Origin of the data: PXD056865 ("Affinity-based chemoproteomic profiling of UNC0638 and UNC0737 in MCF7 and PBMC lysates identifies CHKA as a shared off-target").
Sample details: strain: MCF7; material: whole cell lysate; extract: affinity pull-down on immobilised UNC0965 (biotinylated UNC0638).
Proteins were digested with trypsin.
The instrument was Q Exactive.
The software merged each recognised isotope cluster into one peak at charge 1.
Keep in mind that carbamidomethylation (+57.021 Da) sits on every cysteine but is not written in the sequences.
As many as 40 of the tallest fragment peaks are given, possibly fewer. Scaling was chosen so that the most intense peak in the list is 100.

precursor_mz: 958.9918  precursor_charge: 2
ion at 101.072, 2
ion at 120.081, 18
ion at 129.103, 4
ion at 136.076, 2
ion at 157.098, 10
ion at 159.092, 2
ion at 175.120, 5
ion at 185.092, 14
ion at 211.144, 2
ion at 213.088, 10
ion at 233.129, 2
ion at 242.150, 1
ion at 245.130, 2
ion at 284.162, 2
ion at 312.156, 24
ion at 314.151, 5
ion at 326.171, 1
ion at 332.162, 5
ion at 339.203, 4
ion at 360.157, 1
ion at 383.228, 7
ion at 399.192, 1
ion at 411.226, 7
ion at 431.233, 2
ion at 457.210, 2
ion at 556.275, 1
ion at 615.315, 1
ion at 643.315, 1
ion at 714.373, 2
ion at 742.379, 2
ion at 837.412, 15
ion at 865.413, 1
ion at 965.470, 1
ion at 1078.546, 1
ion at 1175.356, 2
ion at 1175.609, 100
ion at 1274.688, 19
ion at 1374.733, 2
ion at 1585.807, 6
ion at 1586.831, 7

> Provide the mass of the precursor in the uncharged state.
It comes to 1915.969 Da, via (m/z − 1.00728) × 2.

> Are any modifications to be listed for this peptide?
Negative.

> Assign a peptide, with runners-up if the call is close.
{"SPFPDVVPLQPEVSSYR": "99%"}

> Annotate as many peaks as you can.
101.072 = Q immonium, 120.081 = F immonium, 136.076 = Y immonium, 157.098 = a2, 175.120 = y1, 185.092 = b2, 211.144 = internal-PL, 213.088 = internal-PD, 242.150 = internal-LQ, 245.130 = internal-PF, 312.156 = internal-PDV, 314.151 = b3-H2O, 326.171 = internal-PEV, 332.162 = b3, 339.203 = internal-PLQ, 360.157 = internal-FPD, 411.226 = internal-PDVV, 457.210 = internal-PFPD, 556.275 = internal-PFPDV, 615.315 = a6, 643.315 = b6, 742.379 = b7, 837.412 = y7, 965.470 = y8, 1078.546 = y9, 1175.609 = y10, 1274.688 = y11, 1585.807 = y14

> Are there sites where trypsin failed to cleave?
None present.

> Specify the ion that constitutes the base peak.
m/z 1175.609 = y10; the last 10 residues (PLQPEVSSYR), charge 1+.